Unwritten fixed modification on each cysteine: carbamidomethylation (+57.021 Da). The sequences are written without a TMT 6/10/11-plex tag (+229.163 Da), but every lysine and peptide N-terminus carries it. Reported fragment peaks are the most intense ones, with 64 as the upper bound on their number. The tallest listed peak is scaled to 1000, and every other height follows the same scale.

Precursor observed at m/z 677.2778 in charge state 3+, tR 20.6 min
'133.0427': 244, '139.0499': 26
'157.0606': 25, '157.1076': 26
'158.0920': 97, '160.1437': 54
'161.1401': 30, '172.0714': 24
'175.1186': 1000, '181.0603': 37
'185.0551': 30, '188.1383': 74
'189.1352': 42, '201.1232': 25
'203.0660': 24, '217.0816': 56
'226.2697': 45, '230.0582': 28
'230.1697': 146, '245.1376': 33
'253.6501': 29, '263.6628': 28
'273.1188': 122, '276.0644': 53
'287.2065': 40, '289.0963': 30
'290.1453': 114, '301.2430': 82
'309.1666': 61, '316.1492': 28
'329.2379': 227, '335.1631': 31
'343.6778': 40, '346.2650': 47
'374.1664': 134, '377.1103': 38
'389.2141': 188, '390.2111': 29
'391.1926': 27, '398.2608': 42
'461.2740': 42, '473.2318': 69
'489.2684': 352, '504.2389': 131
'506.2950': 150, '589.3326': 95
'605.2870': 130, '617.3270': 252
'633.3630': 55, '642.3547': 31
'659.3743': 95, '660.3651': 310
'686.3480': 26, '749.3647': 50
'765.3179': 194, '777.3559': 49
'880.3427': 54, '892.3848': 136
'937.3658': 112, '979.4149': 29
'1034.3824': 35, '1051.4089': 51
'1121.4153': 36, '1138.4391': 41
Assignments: immonium C(cam) = 133.0427, y1-H2O = 157.1076, y1-NH3 = 158.0920, internal-NG = 172.0714, y1 = 175.1186, internal-DS-H2O = 185.0551, internal-DS = 203.0660, internal-TD = 217.0816, intact tag = 230.1697, y2-NH3 = 273.1188, internal-CD = 276.0644, internal-CQ = 289.0963, y2 = 290.1453, a1 = 301.2430, internal-TDV = 316.1492, b1 = 329.2379, internal-DCT = 377.1103, y3 = 389.2141, a2 = 461.2740, b2 = 489.2684, y4 = 504.2389, a3 = 589.3326, y5 = 605.2870, b3 = 617.3270, a4 = 749.3647, y6 = 765.3179, b4 = 777.3559, y7 = 880.3427, b5 = 892.3848, y8 = 937.3658, b6 = 979.4149, y9-NH3 = 1034.3824, y9 = 1051.4089, y10-NH3 = 1121.4153, y10 = 1138.4391
Leading candidate: VCQCDSNGDCTDVDR
Confidence: 0.99
Modified residues: only the fixed ones | Chemical formula: C73[13C]4H125N24[15N]O33S3 | Calculated mass: 2028.8138 Da | Explained intensity: 72% | Cleavages seen: 14 of 14 | Protein: Cadherin-2 (CDH2, P19022) | Residues: 700-714 | Organism: Homo sapiens

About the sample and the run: In terms of species, the sample is from Homo sapiens. The protease here was trypsin. The peptide ions were fragmented by HCD; the mass spectrometer was Orbitrap Fusion.